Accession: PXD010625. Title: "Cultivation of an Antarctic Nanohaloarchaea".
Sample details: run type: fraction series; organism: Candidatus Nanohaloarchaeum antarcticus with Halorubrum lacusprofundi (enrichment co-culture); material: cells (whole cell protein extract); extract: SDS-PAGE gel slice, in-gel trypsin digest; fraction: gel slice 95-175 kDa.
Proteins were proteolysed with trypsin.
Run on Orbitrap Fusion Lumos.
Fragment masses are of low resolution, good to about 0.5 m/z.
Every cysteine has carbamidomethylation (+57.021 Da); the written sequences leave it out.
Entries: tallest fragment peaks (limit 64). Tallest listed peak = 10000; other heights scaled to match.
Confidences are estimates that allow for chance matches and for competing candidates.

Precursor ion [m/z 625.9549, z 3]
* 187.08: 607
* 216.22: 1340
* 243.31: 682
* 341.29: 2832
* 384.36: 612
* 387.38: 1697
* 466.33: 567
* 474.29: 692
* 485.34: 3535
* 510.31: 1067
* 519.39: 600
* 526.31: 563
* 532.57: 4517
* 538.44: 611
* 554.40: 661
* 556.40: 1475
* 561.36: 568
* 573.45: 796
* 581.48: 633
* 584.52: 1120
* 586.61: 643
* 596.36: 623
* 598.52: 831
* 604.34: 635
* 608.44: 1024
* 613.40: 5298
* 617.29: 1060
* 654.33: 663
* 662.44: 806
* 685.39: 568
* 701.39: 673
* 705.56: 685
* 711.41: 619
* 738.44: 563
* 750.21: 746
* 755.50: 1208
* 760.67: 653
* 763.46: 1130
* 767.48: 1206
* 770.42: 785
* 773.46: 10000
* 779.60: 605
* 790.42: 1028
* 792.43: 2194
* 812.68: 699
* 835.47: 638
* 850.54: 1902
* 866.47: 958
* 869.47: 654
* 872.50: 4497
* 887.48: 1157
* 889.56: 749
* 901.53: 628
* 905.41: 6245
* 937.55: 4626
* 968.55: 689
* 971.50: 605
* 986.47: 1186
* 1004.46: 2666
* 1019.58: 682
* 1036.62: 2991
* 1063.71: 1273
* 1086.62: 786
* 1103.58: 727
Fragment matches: [(485.34, "y4"), (243.31, "y4++"), (556.40, "y5"), (613.40, "y6"), (773.46, "y7"), (387.38, "y7++"), (872.50, "y8"), (971.50, "y9"), (1086.62, "y10"), (187.08, "b2"), (474.29, "b5"), (561.36, "b6"), (662.44, "b7"), (790.42, "b8"), (905.41, "b9"), (1004.46, "b10"), (1103.58, "b11"), (538.44, "y5-H2O"), (596.36, "y6-NH3"), (755.50, "y7-H2O"), (341.29, "b4-H2O"), (887.48, "b9-H2O"), (986.47, "b10-H2O")]
Top candidate: VSDGDSTQDVVCGAPNVR
Conf.: 99%
Not ruled out: -
Modifications: only the fixed ones
Calculated mass: 1874.8429 Da
Observed mass: 1874.843 Da
Residues the ladder does not order: V1-S2, D3-D5, P15-R18